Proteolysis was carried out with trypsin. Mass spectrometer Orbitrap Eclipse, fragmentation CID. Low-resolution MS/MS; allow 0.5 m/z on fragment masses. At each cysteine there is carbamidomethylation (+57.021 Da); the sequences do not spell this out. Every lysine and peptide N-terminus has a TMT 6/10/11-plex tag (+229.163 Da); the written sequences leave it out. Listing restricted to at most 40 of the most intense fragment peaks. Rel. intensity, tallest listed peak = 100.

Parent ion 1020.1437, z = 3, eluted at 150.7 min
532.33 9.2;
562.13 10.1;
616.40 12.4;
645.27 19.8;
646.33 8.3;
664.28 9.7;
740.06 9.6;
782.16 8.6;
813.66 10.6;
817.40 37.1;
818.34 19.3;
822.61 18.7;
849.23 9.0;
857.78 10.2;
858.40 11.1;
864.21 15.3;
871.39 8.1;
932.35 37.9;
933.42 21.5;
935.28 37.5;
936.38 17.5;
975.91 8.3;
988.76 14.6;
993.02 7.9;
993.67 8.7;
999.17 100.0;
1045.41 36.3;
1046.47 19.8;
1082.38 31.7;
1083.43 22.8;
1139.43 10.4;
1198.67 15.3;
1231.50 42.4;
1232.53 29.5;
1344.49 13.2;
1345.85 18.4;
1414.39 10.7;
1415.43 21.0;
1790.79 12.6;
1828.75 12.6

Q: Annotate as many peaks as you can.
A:
532.33	y4
645.27	y5
817.40	y7
932.35	y8
1045.41	y9
1231.50	y10
616.40	y10++
1344.49	y11
782.16	y13++
988.76	y19++
664.28	b4
864.21	b6
935.28	b7
1082.38	b8
1139.43	b9
822.61	b15++
857.78	b16++
1345.85	b24++
1414.39	b25++
849.23	b16-H2O++ or b16-NH3++
646.33	y5 iso1
818.34	y7 iso1
933.42	y8 iso1
936.38	b7 iso1
1046.47	y9 iso1
1083.43	b8 iso1
1232.53	y10 iso1

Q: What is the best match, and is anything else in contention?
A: GDM[Oxidation]DSLAFGGGGGEFALWLDGDLYHGR, very strong

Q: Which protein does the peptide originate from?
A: Oxidation resistance protein 1 (Oxr1, Q4KMM3), residues 811 to 837.

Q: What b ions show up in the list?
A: b4, b6, b7, b8, b9, b15, b16, b24 and b25.